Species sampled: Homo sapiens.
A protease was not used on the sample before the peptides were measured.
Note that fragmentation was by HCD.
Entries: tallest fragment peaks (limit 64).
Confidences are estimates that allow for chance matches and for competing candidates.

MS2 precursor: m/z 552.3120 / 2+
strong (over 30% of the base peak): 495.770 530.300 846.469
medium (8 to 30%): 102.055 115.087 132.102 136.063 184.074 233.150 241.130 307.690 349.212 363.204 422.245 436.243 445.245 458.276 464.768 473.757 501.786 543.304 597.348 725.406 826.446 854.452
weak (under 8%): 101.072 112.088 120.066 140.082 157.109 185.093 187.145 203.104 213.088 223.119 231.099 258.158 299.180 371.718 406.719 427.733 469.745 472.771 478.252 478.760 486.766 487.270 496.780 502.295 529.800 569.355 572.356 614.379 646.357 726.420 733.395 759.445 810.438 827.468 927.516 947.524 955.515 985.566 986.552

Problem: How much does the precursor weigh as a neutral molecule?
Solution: It is 1102.609 Da, since (m/z − 1.00728) × 2 gives that value.

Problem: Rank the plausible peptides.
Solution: TRSLRQETL 99%

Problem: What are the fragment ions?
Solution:
101.072 imm. Q
102.055 imm. E
112.088 imm. R-NH3
132.102 y1
203.104 int. ET-CO
213.088 int. ET-H2O
231.099 int. ET
233.150 y2
241.130 b2-NH3
258.158 b2
299.180 b5-NH3²⁺
307.690 b5²⁺
363.204 b6-NH3²⁺
371.718 b6²⁺
427.733 b7-NH3²⁺
436.243 b7²⁺
458.276 b4
478.252 b8-NH3²⁺
486.766 b8²⁺
487.270 b8²⁺ 13C
501.786 y8²⁺
543.304 precursor-H2O²⁺
597.348 b5-NH3
614.379 b5
646.357 y5
725.406 b6-NH3
759.445 y6
846.469 y7
854.452 b7-NH3
955.515 b8-NH3

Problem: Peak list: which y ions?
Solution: y1, y2, y5, y6, y7 and y8.

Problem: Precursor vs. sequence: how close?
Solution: m/z (calc) = 552.3120; error = 0.0 ppm.

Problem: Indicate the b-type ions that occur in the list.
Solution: b2, b4, b5, b6, b7 and b8.